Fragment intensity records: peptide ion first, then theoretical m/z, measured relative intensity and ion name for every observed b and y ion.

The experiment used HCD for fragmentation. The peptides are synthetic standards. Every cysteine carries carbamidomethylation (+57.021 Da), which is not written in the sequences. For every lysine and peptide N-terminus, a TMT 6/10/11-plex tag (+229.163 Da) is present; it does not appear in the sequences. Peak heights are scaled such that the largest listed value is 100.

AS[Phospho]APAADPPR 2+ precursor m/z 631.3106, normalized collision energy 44
(175.12 49) y1+
(272.17 8) y2+
(301.21 13) b1+
(369.22 100) y3+
(468.21 2) b2+
(539.24 1) b3+

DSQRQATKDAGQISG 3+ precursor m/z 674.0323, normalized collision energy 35
(163.07 50) y2+
(345.20 50) b1+
(358.70 50) b4++
(744.91 50) b9++
(838.45 75) y14++
(872.97 100) b12++

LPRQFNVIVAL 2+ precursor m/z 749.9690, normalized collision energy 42
(132.10 12) y1+
(203.14 14) y2+
(302.21 2) y3+
(343.25 28) b1+
(436.27 5) b5++
(493.29 100) b6++
(542.83 84) b7++
(596.41 4) b3+
(599.37 51) b8++
(648.90 12) b9++
(684.42 3) b10++
(871.54 2) b5+
(985.58 25) b6+
(1084.65 22) b7+
(1156.68 8) y10+
(1197.73 10) b8+

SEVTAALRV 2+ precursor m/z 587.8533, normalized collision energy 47
(118.09 3) y1+
(274.19 10) y2+
(317.20 26) b1+
(387.27 6) y3+
(446.24 79) b2+
(458.31 6) y4+
(529.35 9) y5+
(545.31 56) b3+
(630.39 31) y6+
(646.36 84) b4+
(717.40 100) b5+
(729.46 14) y7+
(788.44 58) b6+
(858.50 5) y8+

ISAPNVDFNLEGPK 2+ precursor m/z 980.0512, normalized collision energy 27
(343.25 52) b1+
(376.28 13) y1+
(430.29 34) b2+
(473.33 46) y2+
(501.32 100) b3+
(530.35 86) y3+
(659.39 20) y4+
(712.42 11) b5+
(729.89 13) y11++
(765.41 5) y12++
(772.48 11) y5+
(808.93 6) y13++
(811.49 15) b6+
(886.52 12) y6+
(926.51 54) b7+
(1033.59 43) y7+
(1073.58 7) b8+
(1148.61 12) y8+
(1187.63 5) b9+
(1247.68 3) y9+
(1429.75 19) b11+
(1458.78 29) y11+
(1486.77 4) b12+
(1529.82 4) y12+
(1616.85 10) y13+

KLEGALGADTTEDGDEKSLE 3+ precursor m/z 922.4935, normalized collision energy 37
(148.06 4) y1+
(261.14 2) y2+
(294.22 10) b1++
(350.76 9) b2++
(415.28 42) b3++
(443.79 41) b4++
(479.31 90) b5++
(535.85 48) b6++
(564.36 72) b7++
(587.43 21) b1+
(599.88 25) b8++
(657.40 100) b9++
(700.51 7) b2+
(705.43 21) y4+
(707.92 14) b10++
(758.44 5) b11++
(822.96 4) b12++
(829.55 11) b3+
(834.48 23) y5+
(880.48 8) b13++
(886.58 11) b4+
(949.50 5) y6+
(957.61 18) b5+
(966.50 4) b15++
(1006.53 25) y7+
(1031.02 1) b16++
(1070.70 9) b6+
(1121.55 17) y8+
(1127.72 8) b7+
(1198.76 5) b8+
(1250.59 9) y9+
(1313.78 9) b9+
(1351.64 7) y10+
(1414.83 1) b10+
(1452.69 4) y11+
(1567.72 2) y12+